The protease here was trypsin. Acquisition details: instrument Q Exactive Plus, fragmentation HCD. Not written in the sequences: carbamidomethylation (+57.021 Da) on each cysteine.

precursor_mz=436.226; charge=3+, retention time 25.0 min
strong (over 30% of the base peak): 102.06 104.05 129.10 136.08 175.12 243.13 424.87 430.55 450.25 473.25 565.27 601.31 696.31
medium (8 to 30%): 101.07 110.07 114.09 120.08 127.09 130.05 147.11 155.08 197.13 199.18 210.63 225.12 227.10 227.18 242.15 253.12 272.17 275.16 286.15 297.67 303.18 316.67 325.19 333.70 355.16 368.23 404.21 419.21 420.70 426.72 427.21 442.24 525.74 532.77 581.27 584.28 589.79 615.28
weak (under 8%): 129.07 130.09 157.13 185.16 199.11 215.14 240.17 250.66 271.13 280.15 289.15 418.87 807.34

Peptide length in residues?
Peptide length = 10 residues.

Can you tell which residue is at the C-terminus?
R (arginine).

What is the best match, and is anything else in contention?
* KKPEQMDFQR	0.99

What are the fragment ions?
  101.07 imm(Q)
  102.06 imm(E)
  104.05 imm(M)
  120.08 imm(F)
  129.10 b2++
  175.12 y1
  199.11 int(PE-CO)
  227.10 int(PE)
  240.17 b2-NH3
  242.15 b4++
  286.15 y2-NH3
  297.67 b5-NH3++
  303.18 y2
  355.16 int(PEQ)
  420.70 b7-NH3++
  430.55 parent-NH3+++
  450.25 y3
  525.74 y8++
  565.27 y4
  581.27 y9-NH3++
  589.79 y9++
  696.31 y5
  807.34 y6-NH3